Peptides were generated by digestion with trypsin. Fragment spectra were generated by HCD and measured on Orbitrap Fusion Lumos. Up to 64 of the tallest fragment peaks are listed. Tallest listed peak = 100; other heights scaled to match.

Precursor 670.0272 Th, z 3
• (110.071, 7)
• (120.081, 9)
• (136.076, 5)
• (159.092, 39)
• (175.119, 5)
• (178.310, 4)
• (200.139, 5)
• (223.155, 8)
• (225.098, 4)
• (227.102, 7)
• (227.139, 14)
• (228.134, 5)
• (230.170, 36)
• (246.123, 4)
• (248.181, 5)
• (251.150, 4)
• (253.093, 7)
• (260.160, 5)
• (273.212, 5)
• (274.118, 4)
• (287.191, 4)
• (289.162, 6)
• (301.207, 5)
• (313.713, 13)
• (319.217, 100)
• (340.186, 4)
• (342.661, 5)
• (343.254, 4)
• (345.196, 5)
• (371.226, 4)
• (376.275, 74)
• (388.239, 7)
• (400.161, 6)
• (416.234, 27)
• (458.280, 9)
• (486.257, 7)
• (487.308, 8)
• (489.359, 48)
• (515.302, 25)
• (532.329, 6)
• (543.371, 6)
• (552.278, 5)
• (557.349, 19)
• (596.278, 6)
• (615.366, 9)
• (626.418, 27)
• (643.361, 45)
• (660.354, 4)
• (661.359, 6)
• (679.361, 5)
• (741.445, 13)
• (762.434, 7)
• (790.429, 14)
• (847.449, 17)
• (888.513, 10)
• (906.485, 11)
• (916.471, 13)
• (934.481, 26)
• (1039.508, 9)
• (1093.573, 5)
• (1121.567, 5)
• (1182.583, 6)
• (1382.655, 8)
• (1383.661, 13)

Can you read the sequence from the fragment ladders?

Converting the precursor at m/z 670.0272 (3+) to neutral mass gives 2007.060 Da.

From a start of water plus a proton (19.018), the y ions read from the C-terminal end:
y1 376.275: +357.257 = K(+229.16)
y2 489.359: +113.084 = L/I
y3 626.418: +137.059 = H
y4 741.445: +115.027 = D
y5 888.513: +147.068 = F
Remaining mass between the last y ion and MH+: 1119.55 = a gap of unknown composition

b series read N-terminus first; origin at a proton (1.007):
b1 287.191: +286.184 = G with the terminal +229.16
b2 416.234: +129.043 = E
b3 515.302: +99.068 = V
b4 643.361: +128.059 = Q
b5 790.429: +147.068 = F
b6 847.449: +57.020 = G
b7 934.481: +87.032 = S
b 1382.655: +448.174 = a gap of unknown composition
Gap between the last b ion and the whole peptide (MH+, less water): 607.40 = a gap of unknown composition

Given the precursor mass, the b ion at 934.481 and the y ion at 888.513 break bonds that are 186.08 apart: W

(tmt)-GEVQFGSWFDHIK(tmt), calculated mass 2007.062 Da, is the peptide that was matched. The masses do not tell L from I, so that choice is not read from the ladders.

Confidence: confident
Matched peaks: y1 +K(tmt) at 376.275, y2 +I at 489.359, y3 +H at 626.418, y3^2 at 313.713, y4 +D at 741.445, y4^2 at 371.226, y5 +F at 888.513, b1 +(tmt)-G at 287.191, b2 +E at 416.234, b3 +V at 515.302, b4 +Q at 643.361, b5 +F at 790.429, b6 +G at 847.449, b7 +S at 934.481, b10 +WFD at 1382.655, b7-18 at 916.471, a2 at 388.239, a3 at 487.308, a4 at 615.366, a5 at 762.434, a7 at 906.485, internal-VQ-28 at 200.139, internal-HI-28 at 223.155, internal-DH-28 at 225.098, internal-VQ at 228.134, internal-SW-28 at 246.123, internal-HI at 251.150, internal-DH at 253.093, internal-SW at 274.118, internal-FDH at 400.161, immonium H at 110.071, immonium F at 120.081, immonium W at 159.092, whole tag at 230.170, b10+i at 1383.661